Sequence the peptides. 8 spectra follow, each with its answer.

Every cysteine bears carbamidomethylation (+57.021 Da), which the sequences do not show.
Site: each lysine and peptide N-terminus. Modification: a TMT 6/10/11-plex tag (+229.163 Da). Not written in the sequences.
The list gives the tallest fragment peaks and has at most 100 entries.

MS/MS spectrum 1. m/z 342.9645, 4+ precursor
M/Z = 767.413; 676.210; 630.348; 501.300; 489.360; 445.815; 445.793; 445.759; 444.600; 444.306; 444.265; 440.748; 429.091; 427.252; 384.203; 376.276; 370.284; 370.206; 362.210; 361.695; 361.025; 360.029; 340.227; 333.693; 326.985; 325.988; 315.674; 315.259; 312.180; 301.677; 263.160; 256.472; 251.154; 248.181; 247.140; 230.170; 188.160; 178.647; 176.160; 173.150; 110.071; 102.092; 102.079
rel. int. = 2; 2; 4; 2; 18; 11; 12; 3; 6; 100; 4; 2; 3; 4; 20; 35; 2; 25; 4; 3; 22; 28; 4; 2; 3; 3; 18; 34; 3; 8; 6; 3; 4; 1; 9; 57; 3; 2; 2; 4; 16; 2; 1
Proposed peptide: RDEHLLK 99%
Modifications: only the fixed ones; Explained intensity: 36%; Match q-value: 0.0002; Residues the ladder does not order: R1-D2
Identified fragments: 376.28 y1, 489.36 y2, 501.30 b2, 251.15 b2++, 630.35 b3, 315.67 b3++, 767.41 b4, 384.20 b4++, 256.47 b4+++, 440.75 b5++, 110.07 immonium H, 230.17 intact tag

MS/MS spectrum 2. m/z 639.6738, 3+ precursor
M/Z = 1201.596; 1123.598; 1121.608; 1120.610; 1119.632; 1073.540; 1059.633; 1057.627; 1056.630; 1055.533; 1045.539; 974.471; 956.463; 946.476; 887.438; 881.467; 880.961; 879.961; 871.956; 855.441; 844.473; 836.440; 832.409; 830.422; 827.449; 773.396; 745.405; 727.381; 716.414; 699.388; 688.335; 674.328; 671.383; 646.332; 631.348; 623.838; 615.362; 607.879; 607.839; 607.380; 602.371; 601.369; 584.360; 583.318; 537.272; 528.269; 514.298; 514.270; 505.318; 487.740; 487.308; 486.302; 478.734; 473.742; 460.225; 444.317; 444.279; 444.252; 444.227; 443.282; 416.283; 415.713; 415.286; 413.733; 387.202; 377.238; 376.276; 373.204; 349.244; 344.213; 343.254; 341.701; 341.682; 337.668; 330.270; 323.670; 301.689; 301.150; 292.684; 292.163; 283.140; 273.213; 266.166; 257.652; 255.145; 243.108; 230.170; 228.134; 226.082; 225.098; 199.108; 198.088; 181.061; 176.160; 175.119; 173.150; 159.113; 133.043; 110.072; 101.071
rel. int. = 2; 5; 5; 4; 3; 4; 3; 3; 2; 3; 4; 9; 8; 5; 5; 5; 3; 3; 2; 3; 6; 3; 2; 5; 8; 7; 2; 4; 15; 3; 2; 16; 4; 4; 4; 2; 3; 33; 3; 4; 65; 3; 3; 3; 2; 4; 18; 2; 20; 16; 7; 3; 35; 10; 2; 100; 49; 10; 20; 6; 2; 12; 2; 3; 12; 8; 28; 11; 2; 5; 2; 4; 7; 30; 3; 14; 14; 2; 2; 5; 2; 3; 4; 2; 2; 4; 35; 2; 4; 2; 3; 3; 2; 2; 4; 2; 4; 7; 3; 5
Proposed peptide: FHCVGGSVQNPEK 99%
Modifications: only the fixed ones; Explained intensity: 55%; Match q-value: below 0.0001; Species: Rattus norvegicus; Residues the ladder does not order: none
Identified fragments: 376.28 y1, 505.32 y2, 602.37 y3, 301.69 y3++, 716.41 y4, 844.47 y5, 377.24 b1, 514.30 b2, 257.65 b2++, 674.33 b3, 337.67 b3++, 773.40 b4, 387.20 b4++, 830.42 b5, 415.71 b5++, 887.44 b6, 444.23 b6++, 974.47 b7, 487.74 b7++, 1073.54 b8, 537.27 b8++, 1201.60 b9, 487.31 y2-H2O, 584.36 y3-H2O, 292.68 y3-H2O++, 699.39 y4-NH3, 827.45 y5-NH3, 413.73 y5-H2O++, 956.46 b7-H2O, 478.73 b7-H2O++, 1055.53 b8-H2O, 528.27 b8-H2O++, 349.24 a1, 486.30 a2, 646.33 a3, 745.41 a4, 946.48 a7, 1045.54 a8, 228.13 internal VQ, 243.11 internal QN, 301.15 internal VGGS, 101.07 immonium Q, 110.07 immonium H, 133.04 immonium C(cam), 230.17 intact tag

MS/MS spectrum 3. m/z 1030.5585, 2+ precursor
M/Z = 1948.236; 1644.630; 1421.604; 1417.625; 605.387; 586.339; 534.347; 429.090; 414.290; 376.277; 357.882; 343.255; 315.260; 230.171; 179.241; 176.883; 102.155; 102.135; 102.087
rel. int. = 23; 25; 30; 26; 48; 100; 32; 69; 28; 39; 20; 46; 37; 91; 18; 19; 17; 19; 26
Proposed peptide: LAGDLGFEFFEASAK 90%
Modifications: only the fixed ones; Explained intensity: 59%; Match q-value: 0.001; Species: Rattus norvegicus; Residues the ladder does not order: G3-D4, L5-E11, S13-A14
Identified fragments: 376.28 y1, 534.35 y3, 605.39 y4, 343.26 b1, 414.29 b2, 586.34 b4, 315.26 a1, 230.17 intact tag

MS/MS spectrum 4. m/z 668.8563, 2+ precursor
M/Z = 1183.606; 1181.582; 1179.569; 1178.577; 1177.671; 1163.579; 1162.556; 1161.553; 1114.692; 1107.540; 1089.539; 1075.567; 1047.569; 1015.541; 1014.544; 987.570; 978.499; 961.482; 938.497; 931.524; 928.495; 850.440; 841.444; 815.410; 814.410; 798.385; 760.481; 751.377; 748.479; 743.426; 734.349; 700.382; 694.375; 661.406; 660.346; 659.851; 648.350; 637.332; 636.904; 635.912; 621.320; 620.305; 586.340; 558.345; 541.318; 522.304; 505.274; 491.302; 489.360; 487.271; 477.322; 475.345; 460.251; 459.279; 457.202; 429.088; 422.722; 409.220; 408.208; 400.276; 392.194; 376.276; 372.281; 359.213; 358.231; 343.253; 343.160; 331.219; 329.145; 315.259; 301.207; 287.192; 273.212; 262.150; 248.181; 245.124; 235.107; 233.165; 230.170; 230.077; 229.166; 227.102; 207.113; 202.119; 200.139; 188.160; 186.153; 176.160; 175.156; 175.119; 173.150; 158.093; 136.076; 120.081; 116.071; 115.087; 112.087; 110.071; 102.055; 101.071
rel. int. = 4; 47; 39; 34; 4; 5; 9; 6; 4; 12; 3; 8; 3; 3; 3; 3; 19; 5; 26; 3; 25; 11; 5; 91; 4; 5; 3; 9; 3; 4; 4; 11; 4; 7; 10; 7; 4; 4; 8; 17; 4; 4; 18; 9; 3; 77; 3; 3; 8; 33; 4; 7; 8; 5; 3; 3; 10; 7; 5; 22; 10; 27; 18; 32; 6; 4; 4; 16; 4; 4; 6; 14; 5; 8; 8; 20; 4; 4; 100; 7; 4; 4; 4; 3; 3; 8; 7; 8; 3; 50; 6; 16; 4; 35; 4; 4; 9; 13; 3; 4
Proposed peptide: EQVNDLFSR 99%
Modifications: only the fixed ones; Explained intensity: 58%; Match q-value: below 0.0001; Residues the ladder does not order: none
Identified fragments: 175.12 y1, 262.15 y2, 409.22 y3, 522.30 y4, 637.33 y5, 751.38 y6, 850.44 y7, 978.50 y8, 359.21 b1, 487.27 b2, 586.34 b3, 700.38 b4, 815.41 b5, 928.50 b6, 1075.57 b7, 158.09 y1-NH3, 245.12 y2-NH3, 392.19 y3-NH3, 505.27 y4-NH3, 620.31 y5-NH3, 734.35 y6-NH3, 961.48 y8-NH3, 798.39 b5-NH3, 331.22 a1, 459.28 a2, 558.35 a3, 1047.57 a7, 659.85 precursor-H2O++, 660.35 precursor-NH3++, 207.11 internal FS-CO, 230.08 internal ND, 235.11 internal FS, 329.15 internal VND, 343.16 internal NDL, 457.20 internal QVND, 101.07 immonium Q, 102.06 immonium E, 112.09 immonium R-NH3, 120.08 immonium F, 230.17 intact tag

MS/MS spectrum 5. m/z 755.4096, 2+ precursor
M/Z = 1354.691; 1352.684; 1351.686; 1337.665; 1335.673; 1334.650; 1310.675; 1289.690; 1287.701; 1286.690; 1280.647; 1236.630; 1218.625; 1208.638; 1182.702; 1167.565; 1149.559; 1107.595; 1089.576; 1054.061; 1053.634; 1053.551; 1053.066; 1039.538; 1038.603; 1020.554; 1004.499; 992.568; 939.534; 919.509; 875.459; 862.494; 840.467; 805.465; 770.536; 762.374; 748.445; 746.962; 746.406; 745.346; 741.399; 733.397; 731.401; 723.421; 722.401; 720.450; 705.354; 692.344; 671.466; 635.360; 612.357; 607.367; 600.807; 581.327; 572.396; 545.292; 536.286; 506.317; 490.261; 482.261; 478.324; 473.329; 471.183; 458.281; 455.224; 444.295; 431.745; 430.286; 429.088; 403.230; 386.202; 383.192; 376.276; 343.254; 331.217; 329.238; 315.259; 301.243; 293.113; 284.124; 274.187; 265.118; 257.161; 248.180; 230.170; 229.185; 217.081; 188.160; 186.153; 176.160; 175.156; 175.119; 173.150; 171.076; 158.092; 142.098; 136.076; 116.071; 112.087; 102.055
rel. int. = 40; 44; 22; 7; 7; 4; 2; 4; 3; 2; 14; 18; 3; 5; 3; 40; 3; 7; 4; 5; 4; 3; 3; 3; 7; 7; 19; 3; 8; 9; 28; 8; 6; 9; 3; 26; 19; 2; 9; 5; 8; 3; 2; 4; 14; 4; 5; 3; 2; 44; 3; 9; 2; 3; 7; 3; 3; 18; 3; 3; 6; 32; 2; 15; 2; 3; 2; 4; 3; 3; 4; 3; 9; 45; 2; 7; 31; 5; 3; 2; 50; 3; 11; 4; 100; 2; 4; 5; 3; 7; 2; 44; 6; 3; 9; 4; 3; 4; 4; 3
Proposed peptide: LYEIGGGTSEVR 99%
Modifications: only the fixed ones; Explained intensity: 62%; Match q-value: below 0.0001; Species: Rattus norvegicus; Residues the ladder does not order: none
Identified fragments: 175.12 y1, 274.19 y2, 403.23 y3, 490.26 y4, 705.35 y7, 762.37 y8, 875.46 y9, 1004.50 y10, 1167.57 y11, 343.25 b1, 506.32 b2, 635.36 b3, 748.45 b4, 805.47 b5, 862.49 b6, 919.51 b7, 1020.55 b8, 1107.60 b9, 1236.63 b10, 158.09 y1-NH3, 257.16 y2-NH3, 386.20 y3-NH3, 745.35 y8-NH3, 1149.56 y11-H2O, 1089.58 b9-H2O, 1218.63 b10-H2O, 315.26 a1, 478.32 a2, 607.37 a3, 720.45 a4, 992.57 a8, 1208.64 a10, 746.41 precursor-H2O++, 217.08 internal SE, 265.12 internal YE-CO, 293.11 internal YE, 102.06 immonium E, 112.09 immonium R-NH3, 136.08 immonium Y, 230.17 intact tag

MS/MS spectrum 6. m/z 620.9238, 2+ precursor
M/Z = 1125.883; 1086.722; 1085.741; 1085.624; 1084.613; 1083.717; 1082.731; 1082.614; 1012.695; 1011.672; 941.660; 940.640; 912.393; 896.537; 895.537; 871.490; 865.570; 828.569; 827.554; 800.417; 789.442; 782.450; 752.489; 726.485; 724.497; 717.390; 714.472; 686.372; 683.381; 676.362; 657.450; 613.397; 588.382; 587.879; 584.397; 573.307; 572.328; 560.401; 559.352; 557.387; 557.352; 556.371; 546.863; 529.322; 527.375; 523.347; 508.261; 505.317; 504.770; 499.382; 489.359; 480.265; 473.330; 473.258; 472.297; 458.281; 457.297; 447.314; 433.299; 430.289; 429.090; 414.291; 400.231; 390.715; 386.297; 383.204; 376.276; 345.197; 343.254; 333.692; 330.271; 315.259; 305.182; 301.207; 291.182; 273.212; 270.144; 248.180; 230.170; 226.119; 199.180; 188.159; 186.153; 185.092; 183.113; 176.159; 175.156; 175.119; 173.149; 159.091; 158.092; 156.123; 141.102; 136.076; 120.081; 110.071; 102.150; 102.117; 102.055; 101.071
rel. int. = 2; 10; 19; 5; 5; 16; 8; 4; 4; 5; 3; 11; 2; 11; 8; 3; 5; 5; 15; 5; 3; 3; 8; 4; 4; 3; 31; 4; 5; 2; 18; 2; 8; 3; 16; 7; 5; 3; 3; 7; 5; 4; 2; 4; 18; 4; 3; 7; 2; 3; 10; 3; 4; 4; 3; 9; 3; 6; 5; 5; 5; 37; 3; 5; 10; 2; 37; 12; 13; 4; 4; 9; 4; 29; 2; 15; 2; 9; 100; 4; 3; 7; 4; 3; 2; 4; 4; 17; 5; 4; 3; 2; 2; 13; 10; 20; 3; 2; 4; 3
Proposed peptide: ALLGPALK 99%
Modifications: only the fixed ones; Explained intensity: 46%; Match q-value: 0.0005; Species: Rattus norvegicus; Residues the ladder does not order: none
Identified fragments: 376.28 y1, 489.36 y2, 560.40 y3, 657.45 y4, 714.47 y5, 827.55 y6, 940.64 y7, 301.21 b1, 414.29 b2, 527.38 b3, 584.40 b4, 752.49 b6, 865.57 b7, 273.21 a1, 386.30 a2, 499.38 a3, 724.50 a6, 226.12 internal GPA, 230.17 intact tag

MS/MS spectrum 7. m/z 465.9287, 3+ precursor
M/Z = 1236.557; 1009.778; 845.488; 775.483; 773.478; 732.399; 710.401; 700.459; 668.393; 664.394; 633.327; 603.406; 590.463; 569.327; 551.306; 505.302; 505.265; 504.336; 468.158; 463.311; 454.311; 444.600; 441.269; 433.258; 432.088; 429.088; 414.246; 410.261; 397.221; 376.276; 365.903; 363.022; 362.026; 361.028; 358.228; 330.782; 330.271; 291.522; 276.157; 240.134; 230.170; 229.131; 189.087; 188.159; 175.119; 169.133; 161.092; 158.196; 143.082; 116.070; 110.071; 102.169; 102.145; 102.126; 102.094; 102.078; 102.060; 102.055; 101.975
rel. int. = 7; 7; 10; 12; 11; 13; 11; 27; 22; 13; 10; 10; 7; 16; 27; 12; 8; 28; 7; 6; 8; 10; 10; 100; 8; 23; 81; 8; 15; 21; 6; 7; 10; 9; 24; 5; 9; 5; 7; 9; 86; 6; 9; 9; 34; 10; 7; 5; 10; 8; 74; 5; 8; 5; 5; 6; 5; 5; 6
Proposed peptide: QM[Oxidation]QVLHPAAR 99%
Modifications: oxidation on M2; Explained intensity: 50%; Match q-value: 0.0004; Species: Rattus norvegicus; Residues the ladder does not order: P7-A9
Identified fragments: 175.12 y1, 414.25 y4, 551.31 y5, 276.16 y5++, 664.39 y6, 358.23 b1, 505.27 b2, 633.33 b3, 732.40 b4, 845.49 b5, 229.13 y2-NH3, 397.22 y4-NH3, 441.27 b2-CH4SO, 569.33 b3-CH4SO, 668.39 b4-CH4SO, 444.60 precursor-CH4SO+++, 240.13 internal PAA, 110.07 immonium H, 230.17 intact tag

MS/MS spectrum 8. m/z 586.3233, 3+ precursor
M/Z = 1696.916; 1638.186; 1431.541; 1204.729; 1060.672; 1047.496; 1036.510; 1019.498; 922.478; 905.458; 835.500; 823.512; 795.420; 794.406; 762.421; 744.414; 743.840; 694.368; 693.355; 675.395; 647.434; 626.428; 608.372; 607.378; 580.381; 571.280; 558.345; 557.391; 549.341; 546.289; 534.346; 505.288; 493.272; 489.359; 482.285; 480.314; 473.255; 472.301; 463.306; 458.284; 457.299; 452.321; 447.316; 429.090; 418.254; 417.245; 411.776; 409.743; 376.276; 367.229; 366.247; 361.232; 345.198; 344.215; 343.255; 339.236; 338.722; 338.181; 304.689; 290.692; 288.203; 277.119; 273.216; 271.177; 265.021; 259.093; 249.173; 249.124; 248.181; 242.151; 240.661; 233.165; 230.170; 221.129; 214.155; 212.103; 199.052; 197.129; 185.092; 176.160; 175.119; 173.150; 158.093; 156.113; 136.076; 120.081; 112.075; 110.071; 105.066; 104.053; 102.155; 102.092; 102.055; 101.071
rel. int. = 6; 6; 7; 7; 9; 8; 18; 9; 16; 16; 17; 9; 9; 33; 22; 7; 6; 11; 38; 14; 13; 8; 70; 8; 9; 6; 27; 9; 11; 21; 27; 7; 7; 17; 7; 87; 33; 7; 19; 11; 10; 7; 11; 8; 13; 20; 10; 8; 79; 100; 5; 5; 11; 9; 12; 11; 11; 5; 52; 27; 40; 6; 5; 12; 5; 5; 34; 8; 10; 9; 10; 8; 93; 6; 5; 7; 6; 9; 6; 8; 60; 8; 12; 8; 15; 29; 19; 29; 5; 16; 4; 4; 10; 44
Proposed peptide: HLQINQTFEELR 99%
Modifications: only the fixed ones; Explained intensity: 55%; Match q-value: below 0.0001; Residues the ladder does not order: none
Identified fragments: 175.12 y1, 288.20 y2, 417.25 y3, 546.29 y4, 693.36 y5, 794.41 y6, 1036.51 y8, 367.23 b1, 480.31 b2, 240.66 b2++, 608.37 b3, 304.69 b3++, 361.23 b4++, 835.50 b5, 418.25 b5++, 482.29 b6++, 158.09 y1-NH3, 271.18 y2-NH3, 338.18 y5-H2O++, 409.74 b5-NH3++, 339.24 a1, 452.32 a2, 580.38 a3, 214.16 internal LQ-CO, 221.13 internal TF-CO, 242.15 internal LQ, 249.12 internal TF, 259.09 internal EE, 277.12 internal FE, 101.07 immonium Q, 102.06 immonium E, 110.07 immonium H, 120.08 immonium F, 230.17 intact tag

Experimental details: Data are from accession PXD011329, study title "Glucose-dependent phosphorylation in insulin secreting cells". Sample origin: Rattus norvegicus. The protease here was trypsin. Spectra from LTQ Orbitrap Elite.